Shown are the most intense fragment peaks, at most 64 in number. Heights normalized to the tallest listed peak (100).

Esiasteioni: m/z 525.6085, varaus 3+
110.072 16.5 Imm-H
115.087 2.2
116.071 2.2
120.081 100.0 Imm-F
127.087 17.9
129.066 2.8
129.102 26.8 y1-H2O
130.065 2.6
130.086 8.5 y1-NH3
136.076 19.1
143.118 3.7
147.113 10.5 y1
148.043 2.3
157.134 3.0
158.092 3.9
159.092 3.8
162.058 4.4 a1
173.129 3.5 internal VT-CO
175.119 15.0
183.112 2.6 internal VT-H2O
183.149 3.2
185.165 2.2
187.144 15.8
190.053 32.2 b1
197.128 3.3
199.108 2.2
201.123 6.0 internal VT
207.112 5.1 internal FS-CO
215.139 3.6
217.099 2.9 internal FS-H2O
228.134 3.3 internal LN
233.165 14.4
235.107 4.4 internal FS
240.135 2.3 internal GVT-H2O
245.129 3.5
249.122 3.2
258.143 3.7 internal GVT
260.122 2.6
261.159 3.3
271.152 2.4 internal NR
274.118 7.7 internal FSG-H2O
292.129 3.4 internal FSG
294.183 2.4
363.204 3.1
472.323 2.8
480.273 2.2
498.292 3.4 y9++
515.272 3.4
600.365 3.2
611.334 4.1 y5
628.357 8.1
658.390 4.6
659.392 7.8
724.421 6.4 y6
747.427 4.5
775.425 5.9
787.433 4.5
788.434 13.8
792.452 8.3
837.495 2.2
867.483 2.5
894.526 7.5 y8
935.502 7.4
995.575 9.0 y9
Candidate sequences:
- (+42.01)-M(+15.99)FSGVTGILNRGHK (confidence 0.90)
- (+42.01)-M(+15.99)FSGVTGLINRGHK (confidence 0.05)
Elemental formula: C68H111N21O20S | Precursor mass error: +0.1 ppm | Intensity explained: 55% | Backbone bonds with an ion: 6 of 13 | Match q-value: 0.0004 | Observed mass: 1573.804 Da | Order taken from the database: F2-V5, G7-I8, N10-H13

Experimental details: Proteins were subjected to digestion with trypsin. The data were collected using HCD fragmentation.